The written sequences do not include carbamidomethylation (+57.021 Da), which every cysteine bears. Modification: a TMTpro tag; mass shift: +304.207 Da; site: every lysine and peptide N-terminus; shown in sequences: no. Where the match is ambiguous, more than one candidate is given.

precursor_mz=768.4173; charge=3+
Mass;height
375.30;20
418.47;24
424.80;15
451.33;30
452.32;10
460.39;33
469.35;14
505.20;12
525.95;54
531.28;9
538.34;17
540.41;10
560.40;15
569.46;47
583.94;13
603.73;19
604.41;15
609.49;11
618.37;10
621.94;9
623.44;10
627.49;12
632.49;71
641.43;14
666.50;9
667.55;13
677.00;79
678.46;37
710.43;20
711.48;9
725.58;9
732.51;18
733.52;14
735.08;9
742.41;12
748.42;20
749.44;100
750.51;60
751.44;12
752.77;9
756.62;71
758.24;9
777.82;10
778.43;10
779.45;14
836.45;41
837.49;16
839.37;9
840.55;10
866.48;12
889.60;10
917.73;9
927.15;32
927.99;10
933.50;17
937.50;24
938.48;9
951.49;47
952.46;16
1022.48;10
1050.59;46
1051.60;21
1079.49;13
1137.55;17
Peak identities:
- 451.33: y1
- 538.34: y2
- 749.44: y4
- 375.30: y4++
- 836.45: y5
- 951.49: y6
- 1022.48: y7
- 1079.49: y8
- 540.41: y8++
- 583.94: y9++
- 627.49: y10++
- 779.45: b4
- 866.48: b5
- 937.50: b6
- 1050.59: b7
- 525.95: b7++
- 1137.55: b8
- 569.46: b8++
- 641.43: b10++
- 677.00: b11++
- 777.82: b13++
- 927.15: b16++
- 632.49: b10-H2O++
- 933.50: y6-H2O or y16-H2O++
- 452.32: y1 isotope
- 750.51: y4 isotope
- 837.49: y5 isotope
- 938.48: b6 isotope
- 952.46: y6 isotope
- 1051.60: b7 isotope
Putative peptide: DVFLSAISSGADSPNSK, 99%
Modifications: only the fixed ones; Molecular formula: C88[13C]14H165N21[15N]4O34; Calculated mass: 2302.2302 Da; Precursor mass error: -0.1 ppm; Share of listed intensity explained: 63%; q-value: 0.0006; Protein: Tudor domain-containing protein 7 (TDRD7, Q8NHU6); Residues: 847-863; Protein's organism: Homo sapiens; Observed mass: 2302.230 Da; Order not fixed by the main ion series: D1-L4, P14-N15

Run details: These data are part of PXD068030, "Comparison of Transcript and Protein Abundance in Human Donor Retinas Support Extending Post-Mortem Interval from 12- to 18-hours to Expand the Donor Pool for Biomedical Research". Source organism: Homo sapiens. Digestion enzyme: trypsin. Instrument: Orbitrap Eclipse (fragmentation by CID). The fragment scans are low resolution (about ±0.5 m/z).